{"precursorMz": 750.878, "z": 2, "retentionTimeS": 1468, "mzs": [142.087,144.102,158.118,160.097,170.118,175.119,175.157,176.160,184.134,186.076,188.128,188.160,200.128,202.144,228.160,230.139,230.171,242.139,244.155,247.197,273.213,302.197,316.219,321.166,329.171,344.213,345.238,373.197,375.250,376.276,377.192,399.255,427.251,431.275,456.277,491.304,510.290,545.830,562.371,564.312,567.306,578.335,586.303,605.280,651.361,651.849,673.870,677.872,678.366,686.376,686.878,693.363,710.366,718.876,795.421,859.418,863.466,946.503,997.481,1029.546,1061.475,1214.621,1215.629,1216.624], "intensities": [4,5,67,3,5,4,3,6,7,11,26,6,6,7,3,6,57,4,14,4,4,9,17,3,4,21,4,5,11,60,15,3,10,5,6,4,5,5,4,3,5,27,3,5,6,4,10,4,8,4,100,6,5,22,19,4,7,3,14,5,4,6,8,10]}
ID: [TMT6plex]-NM[Oxidation]M[Oxidation]GLDSDK[TMT6plex] (0.99)
Modified residues: a TMT 6/10/11-plex tag on the N-terminus, oxidation on M2, oxidation on M3 and a TMT 6/10/11-plex tag on K9
Elemental formula: C55[13C]8H107N13[15N]2O22S2
Theoretical neutral mass: 1499.7366 Da
Matched intensity: 33%
Cleavages seen: 6 of 8
Source protein: Myelin protein P0 (Mpz, A0A5F8MPM4)
Location: 304-312
Measured neutral mass: 1499.741 Da
Ion assignments: 376.276 [y1 +K[TMT6plex]] | 491.304 [y2 +D] | 578.335 [y3 +S] | 693.363 [y4 +D] | 863.466 [y6 +GL] | 344.213 [b1 +[TMT6plex]-N] | 946.503 [y7-CH4SO] | 427.251 [b2-CH4SO] | 859.418 [b6-CH4SO] | 1061.475 [b8-CH4SO] | 316.219 [a1] | 718.876 [prec-CH4SO++] | 230.171 [whole tag]

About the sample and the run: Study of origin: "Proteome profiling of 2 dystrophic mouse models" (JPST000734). Sample origin: Mus musculus. Conditions of this sample: strain: C57BL/6 background; material: tibialis anterior muscle; health: mixed: healthy and Duchenne muscular dystrophy models; time: 16 weeks of age; multiplexed genotypes: wild type, mdx, mdx52 (3 mice each); fraction: IEF fraction 33. Digestion enzyme: trypsin. Data were collected with HCD fragmentation on Q Exactive.